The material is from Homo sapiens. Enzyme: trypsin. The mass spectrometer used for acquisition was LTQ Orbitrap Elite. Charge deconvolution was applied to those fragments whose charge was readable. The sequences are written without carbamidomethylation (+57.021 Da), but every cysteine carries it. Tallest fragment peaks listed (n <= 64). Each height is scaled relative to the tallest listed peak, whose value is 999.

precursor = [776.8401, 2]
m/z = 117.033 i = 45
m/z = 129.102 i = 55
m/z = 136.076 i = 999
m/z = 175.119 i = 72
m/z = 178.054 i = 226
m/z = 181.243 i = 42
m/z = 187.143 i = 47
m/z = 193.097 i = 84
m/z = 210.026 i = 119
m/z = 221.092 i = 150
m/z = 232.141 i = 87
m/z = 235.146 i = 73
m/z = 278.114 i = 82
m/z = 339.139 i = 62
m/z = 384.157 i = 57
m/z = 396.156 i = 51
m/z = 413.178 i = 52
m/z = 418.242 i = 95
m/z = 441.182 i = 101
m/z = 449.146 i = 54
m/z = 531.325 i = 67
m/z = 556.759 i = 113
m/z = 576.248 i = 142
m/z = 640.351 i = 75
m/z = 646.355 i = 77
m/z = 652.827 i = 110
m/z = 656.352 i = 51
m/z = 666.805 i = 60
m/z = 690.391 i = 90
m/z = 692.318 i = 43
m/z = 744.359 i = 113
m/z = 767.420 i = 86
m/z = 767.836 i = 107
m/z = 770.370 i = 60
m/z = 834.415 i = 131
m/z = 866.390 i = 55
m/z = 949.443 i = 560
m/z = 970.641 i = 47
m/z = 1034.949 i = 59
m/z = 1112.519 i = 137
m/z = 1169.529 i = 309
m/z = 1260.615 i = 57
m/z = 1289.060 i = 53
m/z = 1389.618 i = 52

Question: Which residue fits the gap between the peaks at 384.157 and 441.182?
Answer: The gap equals 57.025 and corresponds to glycine (G), which has a residue mass of 57.021.

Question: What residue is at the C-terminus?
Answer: R, that is, arginine.

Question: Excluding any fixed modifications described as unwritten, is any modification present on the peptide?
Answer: Yep: deamidation on N6.

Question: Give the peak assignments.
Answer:
m/z 175.119: y1 +R
m/z 232.141: y2 +G
m/z 418.242: y4 +SV
m/z 531.325: y5 +L
m/z 646.355: y6 +D
m/z 834.415: y8 +GM
m/z 949.443: y9 +N[Deamidated]
m/z 1112.519: y10 +Y
m/z 556.759: y10(2+)
m/z 1169.529: y11 +G
m/z 666.805: y12(2+) +Y
m/z 1389.618: y13 +G
m/z 221.092: b2 +YG
m/z 384.157: b3 +Y
m/z 441.182: b4 +G
m/z 193.097: a2
m/z 767.836: p-18(2+)
m/z 278.114: internal GYG
m/z 136.076: imm(Y)

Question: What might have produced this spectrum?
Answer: YGYGYN[Deamidated]GMDLSVGR (firm)